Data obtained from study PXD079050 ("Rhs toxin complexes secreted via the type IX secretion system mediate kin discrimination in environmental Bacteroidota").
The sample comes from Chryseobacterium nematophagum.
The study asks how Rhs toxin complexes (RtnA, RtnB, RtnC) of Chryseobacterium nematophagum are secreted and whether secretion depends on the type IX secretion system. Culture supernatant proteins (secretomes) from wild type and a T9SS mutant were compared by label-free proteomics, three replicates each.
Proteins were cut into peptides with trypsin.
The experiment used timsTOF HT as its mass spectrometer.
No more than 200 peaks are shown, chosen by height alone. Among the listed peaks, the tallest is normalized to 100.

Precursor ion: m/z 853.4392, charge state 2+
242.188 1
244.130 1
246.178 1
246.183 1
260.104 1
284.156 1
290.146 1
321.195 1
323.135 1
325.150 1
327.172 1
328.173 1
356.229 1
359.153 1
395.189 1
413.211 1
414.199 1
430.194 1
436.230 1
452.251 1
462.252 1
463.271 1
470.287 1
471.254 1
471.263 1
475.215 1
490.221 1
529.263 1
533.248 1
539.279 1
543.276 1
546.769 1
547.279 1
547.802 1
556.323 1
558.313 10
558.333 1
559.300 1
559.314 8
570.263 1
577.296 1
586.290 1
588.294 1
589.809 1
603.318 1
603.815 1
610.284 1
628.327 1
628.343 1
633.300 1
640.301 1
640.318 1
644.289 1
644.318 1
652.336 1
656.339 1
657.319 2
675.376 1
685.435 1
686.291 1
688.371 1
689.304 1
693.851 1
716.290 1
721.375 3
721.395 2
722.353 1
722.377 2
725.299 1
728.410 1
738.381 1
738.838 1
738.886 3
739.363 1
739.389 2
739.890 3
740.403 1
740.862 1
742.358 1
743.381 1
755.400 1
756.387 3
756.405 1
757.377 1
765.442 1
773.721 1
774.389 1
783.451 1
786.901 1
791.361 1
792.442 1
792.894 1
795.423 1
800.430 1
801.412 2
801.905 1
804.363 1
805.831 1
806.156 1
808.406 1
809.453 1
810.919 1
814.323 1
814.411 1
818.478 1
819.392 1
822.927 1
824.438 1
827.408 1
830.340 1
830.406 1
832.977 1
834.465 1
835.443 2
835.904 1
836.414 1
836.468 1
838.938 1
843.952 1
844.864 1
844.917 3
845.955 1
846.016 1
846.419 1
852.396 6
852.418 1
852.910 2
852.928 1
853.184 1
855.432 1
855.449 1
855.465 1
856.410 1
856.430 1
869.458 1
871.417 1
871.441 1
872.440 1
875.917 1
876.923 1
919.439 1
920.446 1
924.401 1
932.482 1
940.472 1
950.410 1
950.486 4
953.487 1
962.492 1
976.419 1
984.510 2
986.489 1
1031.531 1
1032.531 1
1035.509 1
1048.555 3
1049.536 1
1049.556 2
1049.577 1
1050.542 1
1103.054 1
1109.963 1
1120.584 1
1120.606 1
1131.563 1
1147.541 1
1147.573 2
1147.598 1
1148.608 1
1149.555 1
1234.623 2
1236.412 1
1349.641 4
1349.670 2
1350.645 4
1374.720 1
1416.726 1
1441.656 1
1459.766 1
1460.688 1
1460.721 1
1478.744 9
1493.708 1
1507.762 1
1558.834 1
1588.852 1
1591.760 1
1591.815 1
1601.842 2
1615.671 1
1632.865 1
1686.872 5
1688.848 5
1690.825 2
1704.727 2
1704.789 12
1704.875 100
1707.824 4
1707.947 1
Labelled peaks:
y2 +VK 246.183
y5 +PSQ 558.333
y6 +Y 721.395
y7 +I 834.465
y9 +VD 1048.555
y11 +DA 1234.623
y12 +N[Deamidated] 1349.670
b3 +NLK 356.229
b4 +N[Deamidated] 471.254
b5 +D 586.290
b6 +A 657.319
b7 +V 756.387
b8 +D 871.417
b9 +I 984.510
b10 +Y 1147.573
y8-NH3 932.482
y9-NH3 1031.531
y13-H2O 1459.766
y13-NH3 1460.721
b6-NH3 640.301
b7-H2O 738.381
b7-NH3 739.363
parent-H2O++ 843.952
parent 1704.875
y9-NH3 M+1 1032.531
y9 M+1 1049.556
Candidate: NLKN[Deamidated]DAVDIYPSQVK at M+1
Confidence: likely, 70%
Runners-up: NLKN[Deamidated]DAVDIYPSQ[Deamidated]VK (unlikely, 20%)